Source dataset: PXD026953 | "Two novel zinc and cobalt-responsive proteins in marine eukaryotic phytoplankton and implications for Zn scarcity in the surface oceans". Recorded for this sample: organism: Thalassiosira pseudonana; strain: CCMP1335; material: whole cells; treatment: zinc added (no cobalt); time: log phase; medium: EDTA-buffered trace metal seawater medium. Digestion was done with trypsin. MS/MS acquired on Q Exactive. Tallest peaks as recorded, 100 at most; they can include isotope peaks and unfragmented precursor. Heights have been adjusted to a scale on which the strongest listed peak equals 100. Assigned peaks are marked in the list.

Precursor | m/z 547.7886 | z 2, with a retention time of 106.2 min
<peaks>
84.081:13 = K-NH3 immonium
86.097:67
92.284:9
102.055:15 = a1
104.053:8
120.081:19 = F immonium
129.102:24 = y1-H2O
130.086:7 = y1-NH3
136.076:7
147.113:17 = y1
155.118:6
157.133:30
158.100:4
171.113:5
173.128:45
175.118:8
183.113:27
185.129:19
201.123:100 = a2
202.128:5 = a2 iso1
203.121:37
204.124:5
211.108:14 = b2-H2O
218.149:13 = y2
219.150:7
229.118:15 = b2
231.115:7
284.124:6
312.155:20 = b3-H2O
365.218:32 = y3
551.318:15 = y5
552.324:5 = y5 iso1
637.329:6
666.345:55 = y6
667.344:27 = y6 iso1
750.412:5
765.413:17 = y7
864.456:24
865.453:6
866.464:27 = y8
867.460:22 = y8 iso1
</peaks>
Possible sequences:
1. EVTVDSVFAK	high
Modifications: none
Molecular formula: C49H79N11O17
Share of listed intensity explained: 58%
Bond coverage: 7 of 9
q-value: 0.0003
Protein: RL3, ribosomal protein 3, 60S large ribosomal subunit (RL3, B5YMS4)
Residues: 205-214
Neutral mass: 1093.563 Da
Residues the ladder does not order: E1-V2, S6-V7